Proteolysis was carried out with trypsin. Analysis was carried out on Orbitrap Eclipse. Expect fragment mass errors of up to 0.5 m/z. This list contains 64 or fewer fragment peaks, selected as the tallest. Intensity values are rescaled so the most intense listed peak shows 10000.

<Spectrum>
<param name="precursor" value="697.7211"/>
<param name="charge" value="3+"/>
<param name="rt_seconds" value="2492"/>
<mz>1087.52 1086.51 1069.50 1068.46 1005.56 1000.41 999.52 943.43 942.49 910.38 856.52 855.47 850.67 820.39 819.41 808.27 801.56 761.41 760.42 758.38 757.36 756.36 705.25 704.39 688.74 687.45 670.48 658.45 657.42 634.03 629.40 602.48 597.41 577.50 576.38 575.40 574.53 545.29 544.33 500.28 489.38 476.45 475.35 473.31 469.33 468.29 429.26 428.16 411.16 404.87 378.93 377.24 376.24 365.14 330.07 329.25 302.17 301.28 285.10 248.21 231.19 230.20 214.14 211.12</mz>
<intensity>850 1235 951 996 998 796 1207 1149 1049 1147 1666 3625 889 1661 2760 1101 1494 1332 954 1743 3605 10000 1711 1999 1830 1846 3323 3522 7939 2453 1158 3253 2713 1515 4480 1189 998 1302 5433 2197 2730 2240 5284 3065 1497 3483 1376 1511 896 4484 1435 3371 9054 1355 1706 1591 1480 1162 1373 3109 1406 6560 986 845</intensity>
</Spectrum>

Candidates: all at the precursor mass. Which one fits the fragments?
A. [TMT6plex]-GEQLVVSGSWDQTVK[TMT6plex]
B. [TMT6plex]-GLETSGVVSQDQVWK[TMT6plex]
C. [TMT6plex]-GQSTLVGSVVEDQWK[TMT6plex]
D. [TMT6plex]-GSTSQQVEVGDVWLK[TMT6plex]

A, i.e. [TMT6plex]-GEQLVVSGSWDQTVK[TMT6plex]. b and y ions that find a matching peak: 14 for A, 2 for B, 2 for C and 4 for D.

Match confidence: 0.99
Peak identities: 376.24 y1; 475.35 y2; 476.45 y2 M+1; 500.28 b8^2; 575.40 y8^2; 576.38 y3; 577.50 y3 M+1; 657.42 b4; 658.45 b4 M+1; 704.39 y4; 756.36 b5; 757.36 b5 M+1; 819.41 y5; 820.39 y5 M+1; 855.47 b6; 856.52 b6 M+1; 942.49 b7; 999.52 b8; 1000.41 b8 M+1; 1005.56 y6; 1086.51 b9; 1087.52 b9 M+1